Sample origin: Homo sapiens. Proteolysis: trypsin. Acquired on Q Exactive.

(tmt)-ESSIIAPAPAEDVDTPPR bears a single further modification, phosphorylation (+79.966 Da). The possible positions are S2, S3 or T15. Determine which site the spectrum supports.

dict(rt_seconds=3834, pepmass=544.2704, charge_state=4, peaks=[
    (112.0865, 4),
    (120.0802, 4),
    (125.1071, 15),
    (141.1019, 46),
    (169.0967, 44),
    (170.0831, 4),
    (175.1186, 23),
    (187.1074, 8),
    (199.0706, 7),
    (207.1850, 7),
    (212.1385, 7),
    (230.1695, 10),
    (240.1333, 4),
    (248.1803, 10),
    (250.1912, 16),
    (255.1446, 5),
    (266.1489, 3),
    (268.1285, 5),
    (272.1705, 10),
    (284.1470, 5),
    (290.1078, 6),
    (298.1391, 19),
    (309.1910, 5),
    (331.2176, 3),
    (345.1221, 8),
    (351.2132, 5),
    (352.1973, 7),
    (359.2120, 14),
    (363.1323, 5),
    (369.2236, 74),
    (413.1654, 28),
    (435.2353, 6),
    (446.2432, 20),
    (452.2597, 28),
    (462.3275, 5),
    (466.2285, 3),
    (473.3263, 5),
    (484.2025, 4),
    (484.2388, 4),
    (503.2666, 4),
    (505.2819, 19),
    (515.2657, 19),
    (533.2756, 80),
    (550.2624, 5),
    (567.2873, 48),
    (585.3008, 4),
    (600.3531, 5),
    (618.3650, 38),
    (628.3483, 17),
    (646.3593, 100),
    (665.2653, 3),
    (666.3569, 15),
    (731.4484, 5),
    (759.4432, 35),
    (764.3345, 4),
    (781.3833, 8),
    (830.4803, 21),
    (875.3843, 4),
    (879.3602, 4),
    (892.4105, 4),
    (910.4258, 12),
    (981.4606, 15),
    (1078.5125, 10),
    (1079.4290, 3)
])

Checked against b3 at 533.2756, b4 at 646.3593 and b5 at 759.4432: T15 fits, no fit for S3. For b3 at 533.2756, b4 at 646.3593 and b5 at 759.4432, T15 gives a match and placement on S2 gives none. The peptide is (tmt)-ESSIIAPAPAEDVDT(ph)PPR, with the modification on T15.

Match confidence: 0.99
Fragment assignments: 112.0865 (Imm-R-NH3), 141.1019 (internal-AP-CO), 169.0967 (internal-AP), 175.1186 (y1), 230.1695 (cleaved tag), 240.1333 (internal-APA), 255.1446 (y2-NH3), 266.1489 (internal-PAP), 272.1705 (y2), 284.1470 (y5-H3PO4++), 298.1391 (internal-PAE), 331.2176 (a1), 351.2132 (y3-H2O), 352.1973 (y3-NH3), 359.2120 (b1), 369.2236 (y3), 413.1654 (internal-PAED), 446.2432 (b2), 452.2597 (y4-H3PO4), 466.2285 (internal-PAPAE), 505.2819 (a3), 515.2657 (b3-H2O), 533.2756 (b3), 567.2873 (y5-H3PO4), 618.3650 (a4), 628.3483 (b4-H2O), 646.3593 (b4), 665.2653 (y5), 666.3569 (y6-H3PO4), 731.4484 (a5), 759.4432 (b5), 764.3345 (y6), 781.3833 (y7-H3PO4), 830.4803 (b6), 879.3602 (y7), 910.4258 (y8-H3PO4), 981.4606 (y9-H3PO4), 1078.5125 (y10-H3PO4), 1079.4290 (y9)